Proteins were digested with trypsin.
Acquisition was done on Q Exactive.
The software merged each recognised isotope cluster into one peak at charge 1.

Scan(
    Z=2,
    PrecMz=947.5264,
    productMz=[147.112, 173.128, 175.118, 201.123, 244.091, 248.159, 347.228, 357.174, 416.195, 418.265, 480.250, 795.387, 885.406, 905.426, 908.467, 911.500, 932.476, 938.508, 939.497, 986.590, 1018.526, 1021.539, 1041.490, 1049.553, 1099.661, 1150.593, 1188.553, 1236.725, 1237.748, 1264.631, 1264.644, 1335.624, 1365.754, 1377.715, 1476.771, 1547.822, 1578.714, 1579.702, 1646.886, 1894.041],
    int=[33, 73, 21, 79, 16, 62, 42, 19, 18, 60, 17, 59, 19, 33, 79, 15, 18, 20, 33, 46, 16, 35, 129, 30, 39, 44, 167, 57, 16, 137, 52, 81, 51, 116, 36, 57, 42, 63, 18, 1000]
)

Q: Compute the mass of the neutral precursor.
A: 1893.038 Da, found by subtracting 1.00728 from the m/z and multiplying the difference by 2.

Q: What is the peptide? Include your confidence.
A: VGMQIEHIIENIVAVTK
Est. probability: 0.99
Runners-up: none

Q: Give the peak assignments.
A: 147.112 is y1; 248.159 is y2; 347.228 is y3; 357.174 is int. IEN; 416.195 is b4; 418.265 is y4; 795.387 is b7; 908.467 is b8; 938.508 is prec-H2O(2+); 986.590 is y9; 1021.539 is b9; 1099.661 is y10; 1150.593 is b10; 1236.725 is y11; 1264.631 is b11; 1365.754 is y12; 1377.715 is b12; 1476.771 is b13; 1547.822 is b14; 1646.886 is b15; 1894.041 is prec

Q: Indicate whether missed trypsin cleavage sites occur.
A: No.